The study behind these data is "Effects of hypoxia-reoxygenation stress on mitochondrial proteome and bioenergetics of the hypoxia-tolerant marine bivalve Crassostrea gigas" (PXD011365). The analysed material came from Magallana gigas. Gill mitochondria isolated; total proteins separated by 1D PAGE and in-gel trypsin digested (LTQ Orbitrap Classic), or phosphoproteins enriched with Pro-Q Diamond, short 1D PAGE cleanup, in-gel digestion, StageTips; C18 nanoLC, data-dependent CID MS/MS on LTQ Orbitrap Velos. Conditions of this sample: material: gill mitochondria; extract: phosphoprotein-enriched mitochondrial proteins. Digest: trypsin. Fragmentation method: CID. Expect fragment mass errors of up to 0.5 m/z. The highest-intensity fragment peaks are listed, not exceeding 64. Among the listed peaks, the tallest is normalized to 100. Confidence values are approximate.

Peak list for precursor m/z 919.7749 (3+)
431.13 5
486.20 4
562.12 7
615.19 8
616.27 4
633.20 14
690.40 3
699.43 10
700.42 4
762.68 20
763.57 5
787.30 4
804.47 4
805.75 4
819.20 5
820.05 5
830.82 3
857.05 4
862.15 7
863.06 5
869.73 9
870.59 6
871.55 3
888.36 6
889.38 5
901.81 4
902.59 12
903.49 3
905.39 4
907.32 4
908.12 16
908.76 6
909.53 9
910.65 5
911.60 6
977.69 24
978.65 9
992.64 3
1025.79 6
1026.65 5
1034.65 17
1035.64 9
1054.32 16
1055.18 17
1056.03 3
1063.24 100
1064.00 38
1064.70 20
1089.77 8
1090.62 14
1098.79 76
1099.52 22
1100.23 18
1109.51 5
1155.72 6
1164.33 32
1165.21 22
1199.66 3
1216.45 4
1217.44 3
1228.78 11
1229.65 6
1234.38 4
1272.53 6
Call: N(deam)GEEMAGNTDTLPIDTSTPIPETKPK
Est. probability: 85%
Modified residues: deamidation on N1
Cleavages seen: 13 of 25
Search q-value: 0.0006
Precursor neutral mass: 2756.303 Da
Residues whose order the peaks leave open: N1-E3, P13-T16, S17-T18, P19-I20, P21-K26
Peaks accounted for:
mz,ion
699.43,y6
909.53,y8
762.68,y14++
819.20,y15++
869.73,y16++
977.69,y18++
1034.65,y19++
1063.24,y20++
1098.79,y21++
1164.33,y22++
1228.78,y23++
431.13,b4
562.12,b5
633.20,b6
804.47,b8
905.39,b9
1234.38,b12
830.82,b16++
992.64,y9-H2O
1089.77,y21-H2O++
615.19,b6-H2O
787.30,b8-NH3
888.36,b9-NH3
1216.45,b12-H2O
700.42,y6 iso1
910.65,y8 iso1